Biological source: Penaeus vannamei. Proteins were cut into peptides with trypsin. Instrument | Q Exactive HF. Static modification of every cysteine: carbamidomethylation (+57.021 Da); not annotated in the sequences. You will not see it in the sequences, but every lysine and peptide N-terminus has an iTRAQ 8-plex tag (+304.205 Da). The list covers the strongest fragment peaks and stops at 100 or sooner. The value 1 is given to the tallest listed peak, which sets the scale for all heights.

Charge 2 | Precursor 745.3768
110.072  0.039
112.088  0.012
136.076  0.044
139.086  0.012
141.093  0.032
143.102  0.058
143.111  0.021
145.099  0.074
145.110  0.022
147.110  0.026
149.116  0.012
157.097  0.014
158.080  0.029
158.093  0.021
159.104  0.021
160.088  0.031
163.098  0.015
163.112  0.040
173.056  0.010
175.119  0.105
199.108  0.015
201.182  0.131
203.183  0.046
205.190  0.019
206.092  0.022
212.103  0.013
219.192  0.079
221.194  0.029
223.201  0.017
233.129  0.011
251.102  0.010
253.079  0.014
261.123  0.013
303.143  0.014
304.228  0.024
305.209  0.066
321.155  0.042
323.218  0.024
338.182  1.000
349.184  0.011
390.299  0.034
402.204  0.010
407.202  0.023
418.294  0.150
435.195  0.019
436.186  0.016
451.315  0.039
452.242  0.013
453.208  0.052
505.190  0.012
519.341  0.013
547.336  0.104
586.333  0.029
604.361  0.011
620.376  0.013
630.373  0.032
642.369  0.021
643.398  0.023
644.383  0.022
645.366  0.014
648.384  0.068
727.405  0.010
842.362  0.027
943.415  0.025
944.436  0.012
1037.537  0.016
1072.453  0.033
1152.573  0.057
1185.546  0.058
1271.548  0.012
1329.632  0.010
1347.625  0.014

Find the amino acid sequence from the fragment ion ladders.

The precursor is at m/z 745.3768, its charge is 2+, and its neutral mass is 1488.739 Da.

The y ions, taken from the C-terminus, build up from water plus a proton (19.018):
y1 175.119: +156.101 = R
y2 338.182: +163.063 = Y
y3 453.208: +115.026 = tentatively D
y? 842.362: +389.154 = a gap that this step does not resolve
y? 943.415: +101.053 = T
y? 1072.453: +129.038 = E
MH+ - last y ion: 417.29 = L/I with the terminal +304.21

Beginning at a proton (1.007), read the b ions from the N-terminus:
b1 418.294: +417.287 = L/I with the terminal +304.21
b2 547.336: +129.042 = E
b3 648.384: +101.048 = T
b? 1037.537: +389.153 = a gap that this step does not resolve
b? 1152.573: +115.036 = tentatively D
Final b -> MH+ less water: 319.16 = a gap (could be R + Y, in either order)

These steps get as far as LET[gap 389.153][gap 115.036]YR, leaving the gaps open. L stands for leucine or isoleucine, which have the same mass.

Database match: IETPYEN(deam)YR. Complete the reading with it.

389.153 = PYE (calculated 389.159)
115.036 = N(deam) (calculated 115.027)
Calculated mass 1488.740 Da; observed 1488.739 Da.

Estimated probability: 0.99
Peaks accounted for: 112.088 (imm. R-NH3) | 136.076 (imm. Y) | 158.093 (y1-NH3) | 175.119 (y1) | 199.108 (internal TP) | 233.129 (internal PY-CO) | 261.123 (internal PY) | 305.209 (tag ion) | 321.155 (y2-NH3) | 338.182 (y2) | 390.299 (a1) | 418.294 (b1) | 435.195 (y3-H2O) | 436.186 (y3-NH3) | 453.208 (y3) | 505.190 (internal PYEN(deam)) | 519.341 (a2) | 547.336 (b2) | 630.373 (b3-H2O) | 648.384 (b3) | 842.362 (y6) | 943.415 (y7) | 1037.537 (b6) | 1072.453 (y8) | 1152.573 (b7)